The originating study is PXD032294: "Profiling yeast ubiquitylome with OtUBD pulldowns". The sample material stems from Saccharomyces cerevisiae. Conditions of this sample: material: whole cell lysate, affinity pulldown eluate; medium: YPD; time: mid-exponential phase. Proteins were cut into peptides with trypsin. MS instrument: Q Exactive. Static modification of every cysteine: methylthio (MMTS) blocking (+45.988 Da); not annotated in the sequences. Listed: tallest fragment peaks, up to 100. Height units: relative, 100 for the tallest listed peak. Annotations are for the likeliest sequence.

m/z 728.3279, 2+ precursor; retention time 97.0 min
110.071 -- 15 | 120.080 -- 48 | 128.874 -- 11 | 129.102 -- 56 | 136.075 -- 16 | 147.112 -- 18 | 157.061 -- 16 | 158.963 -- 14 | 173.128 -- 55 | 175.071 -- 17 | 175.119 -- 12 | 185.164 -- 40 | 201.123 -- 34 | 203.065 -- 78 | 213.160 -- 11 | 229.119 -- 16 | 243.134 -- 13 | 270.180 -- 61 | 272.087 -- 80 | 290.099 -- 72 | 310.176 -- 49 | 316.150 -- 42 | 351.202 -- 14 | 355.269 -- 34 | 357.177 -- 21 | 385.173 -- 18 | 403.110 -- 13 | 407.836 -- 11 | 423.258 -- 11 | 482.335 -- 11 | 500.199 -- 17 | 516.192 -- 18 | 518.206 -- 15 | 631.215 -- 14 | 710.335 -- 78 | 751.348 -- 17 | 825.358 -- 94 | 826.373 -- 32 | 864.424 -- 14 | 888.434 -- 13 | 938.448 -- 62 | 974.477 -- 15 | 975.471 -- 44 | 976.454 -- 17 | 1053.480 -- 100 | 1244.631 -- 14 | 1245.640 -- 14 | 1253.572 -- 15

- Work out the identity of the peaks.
  * 1053.480 = y9
* 825.358 = y7
* 272.087 = b3-H2O
* 710.335 = y6
* 203.065 = b2
* 290.099 = b3
* 938.448 = y8
* 129.102 = y1-H2O
* 173.128 = int SL-CO
* 310.176 = y2
* 316.150 = int DSL
* 201.123 = int SL
* 147.112 = y1
* 385.173 = b4-H2O
* 500.199 = b5-H2O
* 175.071 = a2
* 229.119 = int LD
* 136.075 = imm Y
* 518.206 = b5
* 1253.572 = y11
* 403.110 = int DGDD
* 423.258 = y3

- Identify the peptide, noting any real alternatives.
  {"SDSLDIDGDDIYK": 0.99}

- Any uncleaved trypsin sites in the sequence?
  Zero.